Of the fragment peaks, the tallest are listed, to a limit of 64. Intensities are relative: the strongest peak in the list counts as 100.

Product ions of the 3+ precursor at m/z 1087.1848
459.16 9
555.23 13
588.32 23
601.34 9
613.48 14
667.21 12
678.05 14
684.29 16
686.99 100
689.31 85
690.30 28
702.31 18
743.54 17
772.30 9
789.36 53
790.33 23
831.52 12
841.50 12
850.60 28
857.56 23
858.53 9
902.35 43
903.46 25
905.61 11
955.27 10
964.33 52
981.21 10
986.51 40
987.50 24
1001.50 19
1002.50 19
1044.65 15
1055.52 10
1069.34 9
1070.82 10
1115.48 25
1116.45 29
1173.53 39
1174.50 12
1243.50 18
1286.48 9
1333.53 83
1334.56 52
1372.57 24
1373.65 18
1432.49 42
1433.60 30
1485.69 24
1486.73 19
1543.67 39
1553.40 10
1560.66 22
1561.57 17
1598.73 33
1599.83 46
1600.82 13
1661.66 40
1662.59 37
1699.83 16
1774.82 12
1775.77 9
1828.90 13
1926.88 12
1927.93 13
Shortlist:
#1 (tmt)-ASAETPAEEQELLTQVC(cam)GDVLSTC(cam)EHR: 99%
Modifications: a TMT 6/10/11-plex tag on the N-terminus, carbamidomethylation on C17 and carbamidomethylation on C24 | Monoisotopic mass: 3258.5336 Da | Explained intensity: 84% | Backbone bonds with an ion: 20 of 26 | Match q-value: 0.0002 | Source protein: Condensin-2 complex subunit D3 (NCAPD3, P42695) | Position in protein: 808-834
Matched peaks:
| m/z | ion |
|---|---|
| 459.16 | b3 |
| 588.32 | b4 |
| 601.34 | y4 |
| 667.21 | y11++ or y17-H2O+++ |
| 684.29 | y5-H2O |
| 686.99 | b11++ |
| 689.31 | b5 |
| 690.30 | b5 iso1 |
| 702.31 | y5 |
| 743.54 | b12++ |
| 789.36 | y6 |
| 790.33 | y6 iso1 |
| 831.52 | y14++ |
| 841.50 | b14-H2O++ |
| 850.60 | b14++ |
| 902.35 | y7 |
| 903.46 | y7 iso1 |
| 905.61 | b15-H2O++ |
| 964.33 | b16++ |
| 986.51 | b8 |
| 987.50 | b8 iso1 |
| 1001.50 | y8 |
| 1115.48 | b9 |
| 1116.45 | y9 |
| 1173.53 | y10 |
| 1174.50 | y10 iso1 |
| 1243.50 | b10 |
| 1286.48 | y22++ |
| 1333.53 | y11 |
| 1334.56 | y11 iso1 |
| 1372.57 | b11 |
| 1373.65 | b11 iso1 |
| 1432.49 | y12 |
| 1433.60 | y12 iso1 |
| 1485.69 | b12 |
| 1486.73 | b12 iso1 |
| 1543.67 | b26++ |
| 1560.66 | y13 |
| 1561.57 | y13 iso1 |
| 1598.73 | b13 |
| 1661.66 | y14 |
| 1662.59 | y14 iso1 |
| 1699.83 | b14 |
| 1774.82 | y15 |
| 1775.77 | y15 iso1 |
| 1926.88 | b16 |
| 1927.93 | b16 iso1 |

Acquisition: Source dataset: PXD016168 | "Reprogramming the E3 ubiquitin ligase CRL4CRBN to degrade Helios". The material is from Homo sapiens. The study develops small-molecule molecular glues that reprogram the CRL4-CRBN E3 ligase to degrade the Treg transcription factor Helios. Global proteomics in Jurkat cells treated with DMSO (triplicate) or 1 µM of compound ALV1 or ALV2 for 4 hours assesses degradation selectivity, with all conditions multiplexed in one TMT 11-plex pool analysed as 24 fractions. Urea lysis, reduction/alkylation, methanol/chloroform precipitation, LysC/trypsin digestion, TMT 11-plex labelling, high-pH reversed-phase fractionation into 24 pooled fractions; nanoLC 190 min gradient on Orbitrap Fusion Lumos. Conditions of this sample: run type: fraction series; strain: Jurkat; material: cells; health: T-cell acute lymphoblastic leukemia cell line; time: 4 hours; tmt channels: vehicle (DMSO) x3, ALV1 1 µM, ALV2 1 µM; fraction: 5. The proteins were cleaved with trypsin. Note that the data were acquired on Orbitrap Fusion Lumos with CID fragmentation. Fragment m/z values are accurate only to about 0.5.